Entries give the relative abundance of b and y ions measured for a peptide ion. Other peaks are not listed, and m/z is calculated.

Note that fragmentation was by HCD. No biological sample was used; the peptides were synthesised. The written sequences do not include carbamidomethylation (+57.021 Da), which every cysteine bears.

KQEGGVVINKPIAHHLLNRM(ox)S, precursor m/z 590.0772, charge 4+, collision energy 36
106.050  11 y1
205.097  4 y3 2+
253.085  2 y2
257.161  8 b2
386.203  6 b3
435.568  4 y11 3+
443.225  4 b4
443.732  36 y7 2+
478.266  3 y12 3+
500.246  14 b5
512.261  10 y8 2+
516.281  8 y13 3+
523.229  12 y4
527.306  5 b10 2+
536.970  7 b15 3+
547.780  13 y9 2+
553.975  3 y14 3+
575.833  4 b11 2+
586.998  2 y15 3+
599.315  64 b6
604.322  8 y10 2+
636.313  40 y5
652.848  100 y11 2+
658.035  3 y18 3+
698.383  54 b7
701.049  5 y19 3+
716.896  15 y12 2+
736.423  21 b14 2+
743.736  3 y20 3+
749.397  31 y6
773.917  24 y13 2+
811.467  11 b8
830.459  14 y14 2+
879.993  5 y15 2+
886.456  17 y7
925.510  7 b9
1023.515  4 y8
1094.552  4 y9
1304.689  4 y11

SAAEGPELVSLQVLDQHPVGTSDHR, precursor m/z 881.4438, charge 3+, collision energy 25
159.076  29 b2
175.119  15 y1
230.114  35 b3
312.178  96 y2
359.156  30 b4
416.178  14 b5
624.789  9 y11 2+
642.273  4 b7
672.306  6 y6
681.331  17 y12 2+
730.866  8 y13 2+
755.357  15 b8
771.374  12 y7
794.895  15 y14 2+
851.437  15 y15 2+
854.425  12 b9
868.427  20 y8
894.953  100 y16 2+
944.487  54 y17 2+
1001.029  21 y18 2+
1005.486  5 y9
1054.542  5 b11
1065.047  9 b21 2+
1065.551  8 y19 2+
1114.077  58 y20 2+
1133.545  13 y10
1142.588  92 y21 2+
1207.109  14 y22 2+
1242.628  11 y23 2+

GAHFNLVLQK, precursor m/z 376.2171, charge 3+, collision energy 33
129.066  7 b2
147.113  45 y1
266.125  52 b3
275.171  30 y2
388.255  100 y3
413.193  26 b4
431.263  10 y7 2+
487.324  28 y4
527.236  76 b5
640.320  53 b6

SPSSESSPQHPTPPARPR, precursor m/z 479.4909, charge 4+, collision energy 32
175.119  14 y1
185.092  44 b2
272.124  12 b3
272.172  9 y2
297.843  6 y8 3+
343.530  12 y9 3+
347.211  62 y6 2+
397.735  13 y7 2+
418.567  22 y11 3+
446.262  100 y8 2+
447.578  16 y12 3+
476.588  23 y13 3+
514.791  40 y9 2+
519.602  11 y14 3+
548.613  36 y15 3+
577.624  29 y16 3+
578.820  5 y10 2+
580.948  26 b17 3+
627.347  75 y11 2+
670.863  24 y12 2+
693.415  12 y6
714.379  83 y13 2+
778.900  30 y14 2+
822.416  10 y15 2+
891.516  8 y8

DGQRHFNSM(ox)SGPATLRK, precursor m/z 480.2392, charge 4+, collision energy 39
147.113  100 y1
173.056  5 b2
297.641  9 b5 2+
303.214  13 y2
343.221  21 y6 2+
371.175  8 b6 2+
371.732  6 y7 2+
416.298  24 y3
428.196  51 b7 2+
457.215  10 b4
471.712  87 b8 2+
517.346  74 y4
545.230  16 b9 2+
588.383  81 y5
588.746  9 b10 2+
594.274  25 b5
617.257  20 b11 2+
685.436  42 y6
741.343  9 b6
829.489  7 y8
855.386  11 b7

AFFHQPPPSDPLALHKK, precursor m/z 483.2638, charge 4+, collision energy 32
147.113  62 y1
219.113  10 b2
275.208  37 y2
364.679  37 b6 2+
401.568  14 y11 3+
403.766  64 y7 2+
412.267  33 y3
413.206  19 b7 2+
525.351  37 y4
553.322  30 y10 2+
562.762  80 b10 2+
596.388  100 y5
601.848  81 y11 2+
631.299  25 b5
709.472  22 y6
728.352  27 b6
806.525  31 y7

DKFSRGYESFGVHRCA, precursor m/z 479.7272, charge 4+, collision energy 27
244.129  6 b2
250.086  1 y2
272.126  13 y4 2+
317.669  1 b5 2+
321.661  3 y5 2+
350.171  3 y6 2+
391.198  3 b3
406.187  5 y3
423.706  3 y7 2+
467.222  5 y8 2+
480.226  95 y12 3+
509.237  15 y13 3+
535.749  4 b9 2+
543.246  17 y4
556.274  2 b14 3+
558.260  100 y14 3+
600.958  3 y15 3+
637.794  7 b11 2+
641.785  2 y11 2+
642.314  3 y5
687.328  1 b12 2+
699.336  6 y6

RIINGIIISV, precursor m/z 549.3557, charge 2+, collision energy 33
118.086  10 y1
205.118  53 y2
270.192  1 b2
277.674  2 b5 2+
318.202  5 y3
334.216  4 b6 2+
383.277  1 b3
390.758  2 b7 2+
490.816  1 b9 2+
497.319  2 b4
554.341  25 b5
667.425  73 b6
780.509  100 b7
893.593  31 b8
980.625  4 b9